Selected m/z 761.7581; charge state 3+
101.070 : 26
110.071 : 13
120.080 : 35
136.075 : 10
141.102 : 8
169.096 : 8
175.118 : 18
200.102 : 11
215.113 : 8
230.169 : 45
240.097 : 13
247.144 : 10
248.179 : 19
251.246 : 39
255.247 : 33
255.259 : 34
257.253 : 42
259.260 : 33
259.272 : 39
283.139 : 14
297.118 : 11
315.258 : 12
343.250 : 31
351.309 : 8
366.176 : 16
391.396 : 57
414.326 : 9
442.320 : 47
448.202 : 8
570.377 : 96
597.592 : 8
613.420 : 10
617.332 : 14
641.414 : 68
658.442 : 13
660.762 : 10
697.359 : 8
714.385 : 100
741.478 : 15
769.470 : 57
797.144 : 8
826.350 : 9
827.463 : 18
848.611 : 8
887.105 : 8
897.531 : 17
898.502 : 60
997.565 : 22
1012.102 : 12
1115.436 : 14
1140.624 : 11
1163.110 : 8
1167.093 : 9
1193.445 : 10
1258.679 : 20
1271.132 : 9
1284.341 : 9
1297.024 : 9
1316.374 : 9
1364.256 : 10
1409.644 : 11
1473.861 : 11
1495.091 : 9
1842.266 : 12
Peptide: [TMT6plex]-LVQAQQQGGFVAIPANTVGR, near certain
Modifications: a TMT 6/10/11-plex tag on the N-terminus
Chemical formula: C98[13C]4H168N29[15N]O29
Calculated monoisotopic mass: 2282.2698 Da
Error: -7.6 ppm
Bonds covered: 13 of 19
Neutral mass: 2282.252 Da
Order not fixed by the main ion series: G8-F10, A15-G19
Peak identities: 101.070 is immonium Q | 120.080 is immonium F | 141.102 is internal-PA-CO | 169.096 is internal-PA | 175.118 is y1 | 200.102 is internal-QA | 215.113 is y2-NH3 | 230.169 is cleaved tag | 247.144 is internal-FV | 283.139 is internal-PAN | 315.258 is a1 | 343.250 is b1 | 414.326 is a2 | 442.320 is b2 | 570.377 is b3 | 613.420 is a4 | 617.332 is y6 | 641.414 is b4 | 697.359 is y7-NH3 | 714.385 is y7 | 741.478 is a5 | 769.470 is b5 | 827.463 is y8 | 897.531 is b6 | 898.502 is y9 | 997.565 is y10 | 1258.679 is y13

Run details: Species sampled: Mytilus galloprovincialis. Digested with trypsin. The measurements were made on LTQ Orbitrap Elite.